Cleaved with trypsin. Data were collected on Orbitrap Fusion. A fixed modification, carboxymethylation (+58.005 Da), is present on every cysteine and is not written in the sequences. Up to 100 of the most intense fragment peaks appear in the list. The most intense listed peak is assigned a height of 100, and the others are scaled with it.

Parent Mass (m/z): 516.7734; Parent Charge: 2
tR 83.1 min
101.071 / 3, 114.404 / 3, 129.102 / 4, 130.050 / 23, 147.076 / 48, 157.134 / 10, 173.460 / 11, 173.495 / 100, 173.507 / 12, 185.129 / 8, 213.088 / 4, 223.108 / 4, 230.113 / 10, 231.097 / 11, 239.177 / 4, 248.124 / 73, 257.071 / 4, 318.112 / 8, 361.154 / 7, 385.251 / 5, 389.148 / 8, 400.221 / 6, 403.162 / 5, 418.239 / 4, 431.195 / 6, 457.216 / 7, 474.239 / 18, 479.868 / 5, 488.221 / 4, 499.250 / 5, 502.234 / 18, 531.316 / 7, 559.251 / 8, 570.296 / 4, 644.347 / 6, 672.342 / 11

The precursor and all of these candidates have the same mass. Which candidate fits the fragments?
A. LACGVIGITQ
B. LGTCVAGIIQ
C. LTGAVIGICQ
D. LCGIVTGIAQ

Option A: LACGVIGITQ. Ion matches (b and y): 7 for A, 1 for B, 1 for C and 1 for D.

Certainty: confident, 99%
Annotation: imm Q 101.071, y1-NH3 130.050, y1 147.076, a2 157.134, b2 185.129, y2-H2O 230.113, y2-NH3 231.097, y2 248.124, int. CGV 318.112, int. ACGV 389.148, y4-H2O 400.221, b4 403.162, int. CGVI 431.195, a5 474.239, b5 502.234, y5 531.316, a7 644.347, b7 672.342